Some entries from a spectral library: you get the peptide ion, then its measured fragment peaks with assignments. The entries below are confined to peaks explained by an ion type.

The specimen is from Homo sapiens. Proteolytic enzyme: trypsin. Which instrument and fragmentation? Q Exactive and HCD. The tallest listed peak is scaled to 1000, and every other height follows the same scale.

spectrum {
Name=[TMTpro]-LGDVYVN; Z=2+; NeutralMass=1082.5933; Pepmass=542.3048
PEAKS
• 116.035;12 "y1-NH3+"
• 136.076;778 "imm(Y)"
• 215.103;41 "y2-NH3+"
• 232.129;68 "y2+"
• 235.144;58 "internal VY-CO"
• 263.139;17 "internal VY"
• 305.215;53 "intact tag"
• 390.304;36 "a1+"
• 418.299;119 "b1+"
• 475.320;39 "b2+"
• 590.347;1000 "b3+"
• 661.421;92 "a4+"
• 689.416;512 "b4+"
• 824.484;78 "a5+"
• 852.479;133 "b5+"
}
ID confidence: 0.95